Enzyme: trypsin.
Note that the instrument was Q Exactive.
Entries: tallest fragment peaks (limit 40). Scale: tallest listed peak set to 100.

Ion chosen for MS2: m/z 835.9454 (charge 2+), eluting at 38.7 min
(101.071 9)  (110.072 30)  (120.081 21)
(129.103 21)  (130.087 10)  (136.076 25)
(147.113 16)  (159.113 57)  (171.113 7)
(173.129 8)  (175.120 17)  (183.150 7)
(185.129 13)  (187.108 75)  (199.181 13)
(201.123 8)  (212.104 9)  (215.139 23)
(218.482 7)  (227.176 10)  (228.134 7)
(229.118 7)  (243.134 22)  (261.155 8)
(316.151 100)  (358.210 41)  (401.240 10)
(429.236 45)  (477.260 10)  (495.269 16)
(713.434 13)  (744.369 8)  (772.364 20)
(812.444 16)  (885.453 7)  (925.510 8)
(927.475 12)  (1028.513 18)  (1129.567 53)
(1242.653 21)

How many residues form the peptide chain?
Residue count: 15.

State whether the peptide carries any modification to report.
No modification to report.

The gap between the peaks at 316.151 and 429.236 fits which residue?
The match is leucine or isoleucine (L/I): gap 113.085, residue mass 113.084.

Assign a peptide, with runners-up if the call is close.
SVELITTDGFLHPNK (confident)

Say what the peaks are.
110.072 [imm(H)], 120.081 [imm(F)], 129.103 [y1-H2O], 130.087 [y1-NH3], 147.113 [y1], 159.113 [a2], 187.108 [b2], 199.181 [int(LI-CO)], 201.123 [int(VE-CO)], 212.104 [int(PN)], 215.139 [int(IT)], 227.176 [int(LI)], 229.118 [int(VE)], 243.134 [int(EL)], 261.155 [y2], 316.151 [b3], 358.210 [y3], 401.240 [a4], 429.236 [b4], 477.260 [y4-H2O], 495.269 [y4], 812.444 [y7], 927.475 [y8], 1028.513 [y9], 1129.567 [y10], 1242.653 [y11]

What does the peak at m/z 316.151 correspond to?
For m/z 316.151, the assignment is b3: the first 3 residues (SVE), charge 1+.

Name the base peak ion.
The identity of the m/z 316.151 peak is b3: the first 3 residues (SVE), charge 1+.

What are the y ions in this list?
y1, y2, y3, y4, y7, y8, y9, y10 and y11.

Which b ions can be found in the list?
b2, b3 and b4.